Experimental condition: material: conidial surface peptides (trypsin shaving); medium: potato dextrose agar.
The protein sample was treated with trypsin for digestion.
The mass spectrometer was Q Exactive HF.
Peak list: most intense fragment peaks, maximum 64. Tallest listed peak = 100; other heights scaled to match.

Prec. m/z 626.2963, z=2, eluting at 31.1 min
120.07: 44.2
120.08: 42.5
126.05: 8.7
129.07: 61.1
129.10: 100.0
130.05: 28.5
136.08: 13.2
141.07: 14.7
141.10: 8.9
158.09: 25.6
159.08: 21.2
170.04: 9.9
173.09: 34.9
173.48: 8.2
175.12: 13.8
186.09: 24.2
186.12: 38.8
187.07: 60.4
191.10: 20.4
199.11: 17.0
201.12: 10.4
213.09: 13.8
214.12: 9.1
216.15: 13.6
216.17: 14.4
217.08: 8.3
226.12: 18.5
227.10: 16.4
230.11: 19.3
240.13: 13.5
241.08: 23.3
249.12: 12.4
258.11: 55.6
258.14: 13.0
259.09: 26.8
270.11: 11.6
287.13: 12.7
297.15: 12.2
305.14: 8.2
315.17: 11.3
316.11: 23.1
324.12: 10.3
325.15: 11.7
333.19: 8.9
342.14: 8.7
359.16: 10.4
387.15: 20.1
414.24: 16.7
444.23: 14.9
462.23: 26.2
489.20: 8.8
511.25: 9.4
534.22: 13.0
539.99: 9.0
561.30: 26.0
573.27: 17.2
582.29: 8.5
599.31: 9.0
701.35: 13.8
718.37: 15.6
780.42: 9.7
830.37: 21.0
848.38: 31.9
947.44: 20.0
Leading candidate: AGEEFGKEVNAT
ID confidence: very high
PTMs: none
Elemental formula: C53H82N14O21
Monoisotopic mass: 1250.5779 Da
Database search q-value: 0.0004
Precursor neutral mass: 1250.578 Da
Order not shown by the fragments: A1-G2, G6-E8
Annotated peaks: y1 (120.07); y2 (191.10); y3 (305.14); y7 (718.37); b2 (129.07); b3 (258.11); b4 (387.15); b5 (534.22); b8 (848.38); b9 (947.44); y2-H2O (173.09); y3-H2O (287.13); y7-NH3 (701.35); b8-H2O (830.37); a3 (230.11); a4 (359.16); int GEE (316.11); int FGK (333.19); int EFGK (462.23); immonium F (120.08)